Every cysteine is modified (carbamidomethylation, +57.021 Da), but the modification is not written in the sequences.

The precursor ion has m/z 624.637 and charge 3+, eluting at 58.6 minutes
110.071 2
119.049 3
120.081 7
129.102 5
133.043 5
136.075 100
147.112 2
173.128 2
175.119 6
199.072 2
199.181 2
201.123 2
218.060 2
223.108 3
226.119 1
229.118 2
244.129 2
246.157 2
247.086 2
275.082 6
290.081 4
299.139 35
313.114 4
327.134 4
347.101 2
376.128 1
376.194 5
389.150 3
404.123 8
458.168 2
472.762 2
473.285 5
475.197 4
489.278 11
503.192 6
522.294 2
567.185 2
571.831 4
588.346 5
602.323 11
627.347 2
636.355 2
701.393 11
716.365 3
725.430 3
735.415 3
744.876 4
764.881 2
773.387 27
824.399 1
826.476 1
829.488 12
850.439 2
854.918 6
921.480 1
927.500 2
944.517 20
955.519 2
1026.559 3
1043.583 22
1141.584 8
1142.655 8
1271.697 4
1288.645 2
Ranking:
1. YYGGCEVVDKVENLAR (prob. 99%)
Modifications: only the fixed ones | Theoretical neutral mass: 1870.8883 Da | Intensity explained: 78% | Cleavages seen: 14 of 15 | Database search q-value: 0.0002 | Order not fixed by the main ion series: N13-L14
Fragment annotation: 133.043 immonium C(cam), 136.075 immonium Y, 175.119 y1, 201.123 int(EV-CO), 218.060 int(GC), 229.118 int(EV), 244.129 int(DK), 246.157 y2, 275.082 int(GGC), 290.081 int(CE), 299.139 a2, 327.134 b2, 347.101 int(GCE), 389.150 int(CEV), 404.123 int(GGCE), 472.762 y8(2+), 473.285 y4, 522.294 y9(2+), 571.831 y10(2+), 602.323 y5, 627.347 y11-H2O(2+), 636.355 y11(2+), 701.393 y6, 716.365 y12(2+), 744.876 y13(2+), 764.881 y14-NH3(2+), 773.387 y14(2+), 829.488 y7, 854.918 y15(2+), 944.517 y8, 1026.559 y9-NH3, 1043.583 y9, 1142.655 y10, 1271.697 y11

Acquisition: The protein sample was treated with trypsin for digestion. Acquired on Orbitrap Exploris 480 with HCD.